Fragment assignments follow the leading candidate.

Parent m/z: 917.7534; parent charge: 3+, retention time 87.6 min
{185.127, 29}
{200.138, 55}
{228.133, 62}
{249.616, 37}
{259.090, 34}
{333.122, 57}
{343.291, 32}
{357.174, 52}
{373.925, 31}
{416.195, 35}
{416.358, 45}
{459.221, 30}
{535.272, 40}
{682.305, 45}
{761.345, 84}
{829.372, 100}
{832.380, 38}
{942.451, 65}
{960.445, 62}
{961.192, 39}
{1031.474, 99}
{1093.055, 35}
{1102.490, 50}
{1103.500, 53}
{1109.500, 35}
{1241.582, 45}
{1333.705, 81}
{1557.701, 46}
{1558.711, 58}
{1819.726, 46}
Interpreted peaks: y5 = 535.27, y6 = 682.31, y7 = 829.37, y8 = 942.45, y14 = 1557.70, b2 = 228.13, b3 = 357.17, b6 = 761.35, b7 = 832.38, b8 = 960.45, b9 = 1031.47, a2 = 200.14, y14+i = 1558.71
Interpretation: [Carbamidomethyl]-AVEFQEAQAYADDNSLLFM[Oxidation]ETSAK (0.40)
Precursor neutral mass: 2750.238 Da

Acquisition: The sample is from Homo sapiens. Enzyme: trypsin. Peptides were fragmented with HCD and the spectra were recorded on Orbitrap Fusion Lumos.